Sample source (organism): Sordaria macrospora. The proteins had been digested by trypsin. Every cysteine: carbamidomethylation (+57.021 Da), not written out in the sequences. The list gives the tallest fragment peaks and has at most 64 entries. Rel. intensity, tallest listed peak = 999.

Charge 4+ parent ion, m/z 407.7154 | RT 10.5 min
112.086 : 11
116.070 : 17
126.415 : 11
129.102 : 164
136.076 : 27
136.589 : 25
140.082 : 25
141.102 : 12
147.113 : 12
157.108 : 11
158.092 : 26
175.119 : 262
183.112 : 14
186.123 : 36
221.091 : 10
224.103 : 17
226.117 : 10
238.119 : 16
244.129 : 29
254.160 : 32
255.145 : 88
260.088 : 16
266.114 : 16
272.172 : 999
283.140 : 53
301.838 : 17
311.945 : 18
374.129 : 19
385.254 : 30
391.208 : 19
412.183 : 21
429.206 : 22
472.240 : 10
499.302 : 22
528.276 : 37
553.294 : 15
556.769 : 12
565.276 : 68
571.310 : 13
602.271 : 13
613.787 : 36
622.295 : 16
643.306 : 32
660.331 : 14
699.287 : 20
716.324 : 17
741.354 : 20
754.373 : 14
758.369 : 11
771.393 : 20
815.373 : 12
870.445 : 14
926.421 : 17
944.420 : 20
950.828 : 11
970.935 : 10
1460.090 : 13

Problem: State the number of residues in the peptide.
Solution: The peptide has 15 residues.

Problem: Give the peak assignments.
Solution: 112.086 [Imm-R-NH3] | 136.589 [y2 2+] | 157.108 [y1-H2O] | 158.092 [y1-NH3] | 175.119 [y1] | 186.123 [internal GK] | 244.129 [internal DK] | 254.160 [y2-H2O] | 255.145 [y2-NH3] | 260.088 [internal SGD] | 272.172 [y2] | 283.140 [b3-NH3] | 374.129 [internal SGDN] | 385.254 [y3] | 412.183 [b4-NH3] | 429.206 [b4] | 472.240 [internal KEVD] | 499.302 [y4] | 528.276 [b5] | 556.769 [b11-NH3 2+] | 565.276 [b11 2+] | 613.787 [b12-NH3 2+] | 622.295 [b12 2+] | 643.306 [b6] | 741.354 [y7-NH3] | 754.373 [b7-NH3] | 758.369 [y7] | 771.393 [b7]

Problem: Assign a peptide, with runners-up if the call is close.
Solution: NGKEVDKVSGDNIPR
Match probability: 99%